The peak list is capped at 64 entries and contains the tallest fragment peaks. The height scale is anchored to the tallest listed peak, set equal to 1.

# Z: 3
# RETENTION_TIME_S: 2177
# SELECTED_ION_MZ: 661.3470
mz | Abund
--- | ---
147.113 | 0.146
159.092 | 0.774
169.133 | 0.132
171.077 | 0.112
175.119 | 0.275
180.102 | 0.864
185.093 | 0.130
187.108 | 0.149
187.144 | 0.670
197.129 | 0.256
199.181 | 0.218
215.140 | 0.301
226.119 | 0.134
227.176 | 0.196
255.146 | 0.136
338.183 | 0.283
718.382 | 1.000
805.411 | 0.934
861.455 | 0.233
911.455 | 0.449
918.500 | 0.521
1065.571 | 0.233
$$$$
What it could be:
- IM[+15.9949]KVEYHFLSPYVSPR, 90%
Chemical formula: C93H140N22O24S
Error: +3.0 ppm
Explained intensity: 58%
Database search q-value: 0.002
Species: Mus musculus
Order not fixed by the main ion series: I1-M2, K3-H7, P11-V13, S14-P15
Fragment annotation: 175.119 = y1, 180.102 = y3^2+, 185.093 = internal SP, 187.108 = internal VS, 197.129 = b2-64, 255.146 = y2-17, 718.382 = y6, 805.411 = y7, 861.455 = y14^2+, 918.500 = y8, 1065.571 = y9

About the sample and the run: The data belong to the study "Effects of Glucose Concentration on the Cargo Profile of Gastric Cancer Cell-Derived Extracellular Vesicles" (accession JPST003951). The material is from Mus musculus. Experimental condition: strain: GAN-KP gastric cancer cells; material: extracellular vesicles from conditioned medium. Enzyme used for proteolysis: trypsin. Source instrument: Q Exactive.